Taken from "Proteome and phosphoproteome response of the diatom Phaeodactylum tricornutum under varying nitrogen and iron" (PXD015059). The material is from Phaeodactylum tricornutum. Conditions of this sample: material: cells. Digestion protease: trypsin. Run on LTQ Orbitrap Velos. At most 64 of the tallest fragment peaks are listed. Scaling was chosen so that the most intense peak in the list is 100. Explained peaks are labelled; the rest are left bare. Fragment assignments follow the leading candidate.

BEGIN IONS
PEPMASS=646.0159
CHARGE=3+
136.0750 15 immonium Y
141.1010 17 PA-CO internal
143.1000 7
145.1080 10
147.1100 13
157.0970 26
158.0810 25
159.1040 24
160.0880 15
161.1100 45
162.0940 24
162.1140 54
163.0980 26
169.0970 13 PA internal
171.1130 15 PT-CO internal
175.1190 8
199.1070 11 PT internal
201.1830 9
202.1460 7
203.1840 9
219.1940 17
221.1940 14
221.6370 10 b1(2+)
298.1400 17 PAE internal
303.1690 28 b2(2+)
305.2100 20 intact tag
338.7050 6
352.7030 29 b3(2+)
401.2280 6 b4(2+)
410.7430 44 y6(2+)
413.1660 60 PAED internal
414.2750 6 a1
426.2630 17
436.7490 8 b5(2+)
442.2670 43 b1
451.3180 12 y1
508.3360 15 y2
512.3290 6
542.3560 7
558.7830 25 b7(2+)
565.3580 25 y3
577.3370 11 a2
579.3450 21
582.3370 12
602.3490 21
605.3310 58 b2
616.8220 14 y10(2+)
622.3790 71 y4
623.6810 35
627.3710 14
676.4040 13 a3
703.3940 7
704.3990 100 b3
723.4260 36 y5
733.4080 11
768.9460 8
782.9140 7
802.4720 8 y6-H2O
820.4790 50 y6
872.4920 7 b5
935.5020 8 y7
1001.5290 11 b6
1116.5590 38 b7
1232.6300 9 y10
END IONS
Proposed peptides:
1. (itraq8)-HYVPAEDPTGGGK(itraq8) (99%)
PTMs: an iTRAQ 8-plex tag on the N-terminus and an iTRAQ 8-plex tag on K13 | Molecular formula: C72[13C]14H134N22[15N]2O26 | Precursor error: -2.7 ppm | Intensity explained: 63% | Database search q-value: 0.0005 | From protein: HMG box domain-containing protein (PTTT1_LOCUS4182, A0A8J9TDQ7) | Species: Phaeodactylum tricornutum | Residues the ladder does not order: none